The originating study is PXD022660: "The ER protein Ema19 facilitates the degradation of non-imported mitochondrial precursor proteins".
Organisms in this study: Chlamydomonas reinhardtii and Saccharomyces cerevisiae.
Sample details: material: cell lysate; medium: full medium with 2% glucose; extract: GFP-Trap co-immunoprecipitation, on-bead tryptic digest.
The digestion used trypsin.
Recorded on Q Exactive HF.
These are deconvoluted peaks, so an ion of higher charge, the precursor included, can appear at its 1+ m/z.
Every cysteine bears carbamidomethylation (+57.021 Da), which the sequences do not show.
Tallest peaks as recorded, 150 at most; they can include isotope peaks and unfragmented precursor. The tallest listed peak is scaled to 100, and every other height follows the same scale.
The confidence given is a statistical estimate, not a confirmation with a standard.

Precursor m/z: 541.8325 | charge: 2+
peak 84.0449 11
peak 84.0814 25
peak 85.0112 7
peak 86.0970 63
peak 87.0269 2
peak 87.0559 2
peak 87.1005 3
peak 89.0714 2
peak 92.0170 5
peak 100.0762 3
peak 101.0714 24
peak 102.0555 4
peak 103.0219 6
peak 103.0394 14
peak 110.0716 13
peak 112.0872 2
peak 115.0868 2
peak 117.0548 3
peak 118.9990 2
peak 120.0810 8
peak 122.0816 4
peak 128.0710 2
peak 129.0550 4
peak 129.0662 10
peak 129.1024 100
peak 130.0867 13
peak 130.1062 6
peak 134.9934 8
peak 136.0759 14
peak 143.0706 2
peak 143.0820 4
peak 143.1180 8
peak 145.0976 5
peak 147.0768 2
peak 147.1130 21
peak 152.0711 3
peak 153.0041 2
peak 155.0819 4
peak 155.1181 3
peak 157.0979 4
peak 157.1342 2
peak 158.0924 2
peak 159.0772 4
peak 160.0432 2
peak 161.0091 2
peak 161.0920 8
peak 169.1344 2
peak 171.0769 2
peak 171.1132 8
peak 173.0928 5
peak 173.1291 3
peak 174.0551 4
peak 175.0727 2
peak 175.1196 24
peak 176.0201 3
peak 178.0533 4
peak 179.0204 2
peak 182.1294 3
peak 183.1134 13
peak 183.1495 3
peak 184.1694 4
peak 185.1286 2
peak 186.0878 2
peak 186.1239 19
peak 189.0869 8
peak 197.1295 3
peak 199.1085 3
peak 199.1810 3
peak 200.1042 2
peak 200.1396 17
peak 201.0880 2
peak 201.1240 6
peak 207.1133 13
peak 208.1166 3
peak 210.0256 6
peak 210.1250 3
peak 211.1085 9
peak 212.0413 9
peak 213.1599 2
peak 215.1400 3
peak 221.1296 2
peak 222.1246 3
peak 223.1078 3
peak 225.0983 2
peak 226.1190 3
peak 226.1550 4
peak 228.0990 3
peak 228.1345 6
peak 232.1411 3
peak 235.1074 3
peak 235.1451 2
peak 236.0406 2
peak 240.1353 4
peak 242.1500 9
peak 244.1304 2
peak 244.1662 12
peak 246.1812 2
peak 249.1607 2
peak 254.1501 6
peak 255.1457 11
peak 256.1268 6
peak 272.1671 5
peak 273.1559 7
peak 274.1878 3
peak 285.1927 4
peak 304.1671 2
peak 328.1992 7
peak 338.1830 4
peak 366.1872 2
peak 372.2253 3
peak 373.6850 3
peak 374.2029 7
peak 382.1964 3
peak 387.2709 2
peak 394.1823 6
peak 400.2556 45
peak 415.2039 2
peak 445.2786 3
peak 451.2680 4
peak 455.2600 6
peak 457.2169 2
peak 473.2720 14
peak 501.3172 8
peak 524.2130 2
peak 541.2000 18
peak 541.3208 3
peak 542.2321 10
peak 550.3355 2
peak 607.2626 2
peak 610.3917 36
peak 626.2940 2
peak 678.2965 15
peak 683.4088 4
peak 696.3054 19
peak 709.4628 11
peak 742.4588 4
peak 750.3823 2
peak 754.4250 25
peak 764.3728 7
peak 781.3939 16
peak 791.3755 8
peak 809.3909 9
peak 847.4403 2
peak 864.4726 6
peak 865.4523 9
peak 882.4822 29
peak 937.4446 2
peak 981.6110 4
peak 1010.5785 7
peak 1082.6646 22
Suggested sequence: TSGKVPIPGVK
Posterior probability: 99%
Also possible: none
Mods: none
Elemental formula: C49H87N13O14
Theoretical neutral mass: 1081.6495 Da
Mass error: +0.8 ppm
Backbone bonds with an ion: 7 of 10
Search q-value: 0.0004
Source protein: DNA-directed RNA polymerase I subunit RPA190 (RPA190, P10964)
Position in protein: 447-457
Protein's organism: Saccharomyces cerevisiae
Order not fixed by the main ion series: G3-K4, P6-I7, P8-G9
Assignments:
  84.0814 immonium K-NH3
  86.0970 immonium L/I
  87.1005 immonium L/I iso1
  129.1024 y(1)-H2O+
  130.0867 y(1)-NH3+
  130.1062 y(1)-H2O+ iso1
  147.1130 y(1)+
  161.0920 a(2)+
  171.0769 b(2)-H2O+
  189.0869 b(2)+
  228.0990 b(3)-H2O+
  228.1345 b(5)-H2O++
  246.1812 y(2)+
  254.1501 internal-PGV
  255.1457 internal-SGK-H2O
  273.1559 internal-SGK
  285.1927 y(3)-H2O+
  372.2253 internal-SGKV
  374.2029 b(4)+
  400.2556 y(4)+
  445.2786 a(5)+
  455.2600 b(5)-H2O+
  473.2720 b(5)+
  610.3917 y(6)+
  683.4088 b(7)+
  709.4628 y(7)+
  981.6110 y(10)+
  1082.6646 precursor+